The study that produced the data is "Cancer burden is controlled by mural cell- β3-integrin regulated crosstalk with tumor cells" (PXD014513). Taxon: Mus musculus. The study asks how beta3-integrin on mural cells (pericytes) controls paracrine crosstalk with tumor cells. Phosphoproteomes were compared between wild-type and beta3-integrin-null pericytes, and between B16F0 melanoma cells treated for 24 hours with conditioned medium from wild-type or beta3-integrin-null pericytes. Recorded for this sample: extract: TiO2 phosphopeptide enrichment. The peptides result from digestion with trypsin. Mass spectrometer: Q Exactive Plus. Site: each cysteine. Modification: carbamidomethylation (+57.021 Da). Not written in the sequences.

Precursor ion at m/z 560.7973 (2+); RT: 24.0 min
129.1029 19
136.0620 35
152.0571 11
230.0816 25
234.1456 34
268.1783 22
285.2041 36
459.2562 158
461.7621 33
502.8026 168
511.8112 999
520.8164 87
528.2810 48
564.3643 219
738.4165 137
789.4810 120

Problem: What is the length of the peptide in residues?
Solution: The peptide is 9 residues long.

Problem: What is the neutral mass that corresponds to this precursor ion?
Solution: 1119.580 Da, where the mass equals 2 times (m/z − 1.00728).

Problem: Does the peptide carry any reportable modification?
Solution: Yes, it bears phosphorylation on S5.

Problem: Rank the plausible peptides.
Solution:
1. KRPLS[+79.9663]PQSK: 0.99

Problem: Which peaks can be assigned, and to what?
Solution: y1-H2O = 129.1029 | y2 = 234.1456 | b2-NH3 = 268.1783 | b2 = 285.2041 | y4 = 459.2562 | precursor-H3PO4^2+ = 511.8112 | y5-H3PO4 = 528.2810 | b5-H3PO4 = 564.3643 | y7-H3PO4 = 738.4165 | b7-H3PO4 = 789.4810